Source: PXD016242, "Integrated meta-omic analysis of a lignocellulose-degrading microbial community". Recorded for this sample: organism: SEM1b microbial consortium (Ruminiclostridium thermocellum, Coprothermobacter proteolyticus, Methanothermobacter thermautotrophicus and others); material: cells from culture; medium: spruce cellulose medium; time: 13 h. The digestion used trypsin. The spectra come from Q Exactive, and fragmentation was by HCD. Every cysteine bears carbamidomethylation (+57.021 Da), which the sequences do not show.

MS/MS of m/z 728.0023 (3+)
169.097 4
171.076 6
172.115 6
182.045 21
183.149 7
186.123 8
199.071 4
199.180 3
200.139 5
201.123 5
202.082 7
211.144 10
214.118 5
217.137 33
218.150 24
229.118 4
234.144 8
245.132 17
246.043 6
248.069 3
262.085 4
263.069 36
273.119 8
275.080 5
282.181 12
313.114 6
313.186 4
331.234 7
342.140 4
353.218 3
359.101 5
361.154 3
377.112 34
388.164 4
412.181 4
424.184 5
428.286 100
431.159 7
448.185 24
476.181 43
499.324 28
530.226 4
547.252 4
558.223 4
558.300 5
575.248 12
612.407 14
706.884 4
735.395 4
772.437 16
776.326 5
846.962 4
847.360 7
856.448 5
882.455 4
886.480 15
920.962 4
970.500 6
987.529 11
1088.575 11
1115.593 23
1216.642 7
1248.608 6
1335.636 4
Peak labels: 169.097: internal-AP, 183.149: internal-PL-CO, 186.123: internal-NV-CO, 199.071: b2-CH4SO+, 200.139: y2-H2O+, 201.123: y2-NH3+, 202.082: internal-SN, 211.144: internal-PL, 214.118: internal-NV, 218.150: y2+, 248.069: internal-SC, 262.085: internal-M[Oxidation]N, 263.069: b2+, 273.119: internal-SNA, 275.080: internal-NC, 282.181: internal-LAP, 313.114: b3-CH4SO+, 313.186: internal-NVV, 331.234: y3+, 353.218: internal-APLA, 359.101: b3-H2O+, 361.154: internal-M[Oxidation]NV, 377.112: b3+, 388.164: internal-NCL, 412.181: b4-CH4SO+, 428.286: y4+, 448.185: a4+, 476.181: b4+, 499.324: y5+, 547.252: a5+, 558.223: b5-NH3+, 575.248: b5+, 612.407: y6+, 772.437: y7+, 776.326: b7+, 847.360: b8+, 886.480: y8+, 970.500: y9-NH3+, 987.529: y9+, 1088.575: y10+, 1248.608: y11+, 1335.636: y12+
Possible identities: {"DM[Oxidation]NVVSNASCTTNCLAPLAK": "99%"}
PTMs: oxidation on M2
Elemental formula: C87H148N26O33S3
Mass error: -0.6 ppm
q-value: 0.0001
From protein: Glyceraldehyde-3-phosphate dehydrogenase (Cthe_0137, A3DBP9)
Protein positions: 142-161
Organism: Acetivibrio thermocellus
Order not fixed by the main ion series: D1-M2, S6-N7, A19-K20